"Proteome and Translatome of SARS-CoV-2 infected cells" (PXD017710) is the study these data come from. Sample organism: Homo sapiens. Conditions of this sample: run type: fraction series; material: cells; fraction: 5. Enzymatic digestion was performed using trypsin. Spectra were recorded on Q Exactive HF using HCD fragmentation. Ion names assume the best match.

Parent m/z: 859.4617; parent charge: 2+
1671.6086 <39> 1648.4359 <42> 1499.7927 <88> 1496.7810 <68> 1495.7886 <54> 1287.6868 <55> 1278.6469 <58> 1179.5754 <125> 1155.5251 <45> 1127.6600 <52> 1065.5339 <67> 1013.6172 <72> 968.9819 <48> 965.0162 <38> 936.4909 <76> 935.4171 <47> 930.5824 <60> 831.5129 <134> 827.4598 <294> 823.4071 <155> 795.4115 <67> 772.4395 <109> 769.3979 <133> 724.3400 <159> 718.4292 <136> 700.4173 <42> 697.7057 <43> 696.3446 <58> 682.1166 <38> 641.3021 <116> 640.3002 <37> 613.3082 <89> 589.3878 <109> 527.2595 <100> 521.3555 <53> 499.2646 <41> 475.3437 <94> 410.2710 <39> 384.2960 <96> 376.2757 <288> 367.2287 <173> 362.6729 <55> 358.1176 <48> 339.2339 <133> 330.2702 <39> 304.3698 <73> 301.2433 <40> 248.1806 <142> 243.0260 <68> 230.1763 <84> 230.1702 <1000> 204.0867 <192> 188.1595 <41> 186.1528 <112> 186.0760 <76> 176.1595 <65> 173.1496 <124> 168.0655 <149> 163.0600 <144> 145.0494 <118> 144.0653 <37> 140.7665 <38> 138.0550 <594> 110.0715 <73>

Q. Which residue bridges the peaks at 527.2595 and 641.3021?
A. The separation is 114.0426, consistent with asparagine (N) at residue mass 114.0429.

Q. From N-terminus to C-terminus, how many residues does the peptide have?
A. Length: 10 residues.

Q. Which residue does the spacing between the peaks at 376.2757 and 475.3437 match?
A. A gap of 99.0680 fits valine (V), residue mass 99.0684.

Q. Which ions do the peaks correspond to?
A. 110.0715 -> immonium H | 230.1702 -> cleaved tag | 339.2339 -> a1 | 367.2287 -> b1 | 376.2757 -> y1 | 475.3437 -> y2 | 499.2646 -> a2 | 527.2595 -> b2 | 589.3878 -> y3 | 613.3082 -> a3 | 641.3021 -> b3 | 700.4173 -> y4-H2O | 718.4292 -> y4 | 724.3400 -> b4-CH4SO | 823.4071 -> b5-CH4SO | 827.4598 -> precursor-CH4SO++ | 831.5129 -> y5 | 930.5824 -> y6 | 936.4909 -> b6-CH4SO | 1013.6172 -> y7-CH4SO | 1065.5339 -> b7-CH4SO | 1127.6600 -> y8-CH4SO | 1179.5754 -> b8-CH4SO | 1278.6469 -> b9-CH4SO | 1287.6868 -> y9-CH4SO

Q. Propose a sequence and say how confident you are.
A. (tmt)-HC(cam)NM(ox)VLENVK(tmt)
Reliability: 0.99
Other possibilities: n/a

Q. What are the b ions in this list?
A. b1, b2 and b3.

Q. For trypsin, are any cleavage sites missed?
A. None present.

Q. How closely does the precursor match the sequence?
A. Computed m/z 859.4601, giving +1.8 ppm error.